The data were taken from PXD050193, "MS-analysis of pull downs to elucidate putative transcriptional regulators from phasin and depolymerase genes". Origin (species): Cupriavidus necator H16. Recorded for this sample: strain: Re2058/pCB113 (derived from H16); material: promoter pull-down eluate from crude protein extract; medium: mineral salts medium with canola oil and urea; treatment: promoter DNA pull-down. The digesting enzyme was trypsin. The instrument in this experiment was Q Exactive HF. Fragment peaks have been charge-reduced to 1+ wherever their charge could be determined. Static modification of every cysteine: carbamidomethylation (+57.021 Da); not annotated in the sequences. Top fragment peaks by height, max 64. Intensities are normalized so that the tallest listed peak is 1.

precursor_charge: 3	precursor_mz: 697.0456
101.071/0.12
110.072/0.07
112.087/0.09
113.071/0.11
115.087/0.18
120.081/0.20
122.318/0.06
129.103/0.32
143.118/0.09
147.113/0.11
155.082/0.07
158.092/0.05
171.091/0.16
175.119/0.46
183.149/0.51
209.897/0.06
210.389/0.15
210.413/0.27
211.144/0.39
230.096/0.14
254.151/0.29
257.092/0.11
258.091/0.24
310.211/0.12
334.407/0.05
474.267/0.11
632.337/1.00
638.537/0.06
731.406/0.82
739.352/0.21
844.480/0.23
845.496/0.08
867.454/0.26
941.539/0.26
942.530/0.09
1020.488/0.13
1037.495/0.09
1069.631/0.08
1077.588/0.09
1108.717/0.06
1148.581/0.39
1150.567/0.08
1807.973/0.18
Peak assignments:
ion	m/z
y1	175.119
y4	474.267
y6	632.337
y7	731.406
y8	844.480
y9	941.539
y10	1069.631
y16	1807.973
b9	1020.488
b10	1148.581
y1-NH3	158.092
a2	155.082
a3	254.151
int PL-CO	183.149
int PL	211.144
int PC-CO	230.096
int PC	258.091
int PLV	310.211
int PCLRPD	739.352
imm Q	101.071
imm R-NH3	112.087
Candidate: (-17.03)-QAVPCLRPDKPLVGTGIER
Match probability: 90%
Precursor error: -0.0 ppm
Matched intensity: 68%
From protein: DNA-directed RNA polymerase subunit beta (rpoB, Q0K606)
Position in protein: 694-712
Organism: Cupriavidus necator
Observed mass: 2088.115 Da